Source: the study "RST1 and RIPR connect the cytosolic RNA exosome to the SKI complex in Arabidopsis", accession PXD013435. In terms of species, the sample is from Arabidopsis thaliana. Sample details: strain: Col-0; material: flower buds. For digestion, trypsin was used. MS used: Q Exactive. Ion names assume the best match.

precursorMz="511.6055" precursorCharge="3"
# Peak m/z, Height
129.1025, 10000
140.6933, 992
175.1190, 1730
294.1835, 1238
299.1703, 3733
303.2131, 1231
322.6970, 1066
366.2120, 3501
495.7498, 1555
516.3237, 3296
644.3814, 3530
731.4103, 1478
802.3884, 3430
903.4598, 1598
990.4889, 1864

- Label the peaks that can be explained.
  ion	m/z
y1	175.12
y2	303.21
y4	516.32
y5²⁺	294.18
y6	644.38
y6²⁺	322.70
y7	731.41
y7²⁺	366.21
y9	903.46
y10	990.49
y10²⁺	495.75
b8	802.39

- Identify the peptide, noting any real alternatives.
  KLEATSGDSGANVKR
Probability: 99%

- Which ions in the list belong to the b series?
  b8.

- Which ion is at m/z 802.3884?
  mz=802.3884; ion=b8; description=the first 8 residues (KLEATSGD), charge 1+